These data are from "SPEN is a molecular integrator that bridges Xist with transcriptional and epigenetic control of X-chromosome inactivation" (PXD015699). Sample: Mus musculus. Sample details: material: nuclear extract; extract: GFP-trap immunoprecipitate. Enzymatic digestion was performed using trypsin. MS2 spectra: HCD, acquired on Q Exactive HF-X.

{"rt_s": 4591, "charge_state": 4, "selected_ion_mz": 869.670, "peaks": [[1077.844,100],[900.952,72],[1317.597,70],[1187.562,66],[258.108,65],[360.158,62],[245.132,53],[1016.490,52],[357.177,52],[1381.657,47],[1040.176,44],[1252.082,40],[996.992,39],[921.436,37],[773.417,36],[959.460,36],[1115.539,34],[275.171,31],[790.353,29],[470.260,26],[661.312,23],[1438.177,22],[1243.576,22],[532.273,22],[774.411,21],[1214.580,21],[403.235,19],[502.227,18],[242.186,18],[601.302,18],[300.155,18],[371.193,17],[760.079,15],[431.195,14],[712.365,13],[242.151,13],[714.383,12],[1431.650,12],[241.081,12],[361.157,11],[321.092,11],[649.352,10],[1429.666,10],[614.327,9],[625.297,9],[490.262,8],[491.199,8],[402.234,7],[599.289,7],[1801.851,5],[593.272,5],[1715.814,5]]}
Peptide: MLDAAVIKMEGGTENDLRILEQEEEEEQAGK
Confidence in the match: confident, 99%
Not ruled out: none close
PTMs: none | Molecular formula: C144H239N39O56S2 | Calculated monoisotopic mass: 3474.6494 Da | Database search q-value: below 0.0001
Fragment matches: {"1077.844": "y(29)^3", "900.952": "y(15)^2", "1317.597": "y(23)^2", "1187.562": "y(21)^2", "258.108": "internal EQ", "360.158": "b(3)", "245.132": "b(2)", "357.177": "internal DAAV", "1381.657": "y(24)^2", "1252.082": "y(22)^2", "921.436": "y(24)^3", "1115.539": "y(30)^3", "275.171": "y(3)", "790.353": "y(7)", "661.312": "y(6)", "1438.177": "y(25)^2", "1243.576": "y(22)-NH3^2", "532.273": "y(5)", "403.235": "y(4)", "502.227": "b(5)", "242.186": "internal IK", "601.302": "b(6)", "300.155": "internal LDA", "371.193": "internal LEQ", "431.195": "b(4)", "242.151": "internal AAV", "714.383": "b(7)", "1429.666": "b(14)-NH3"}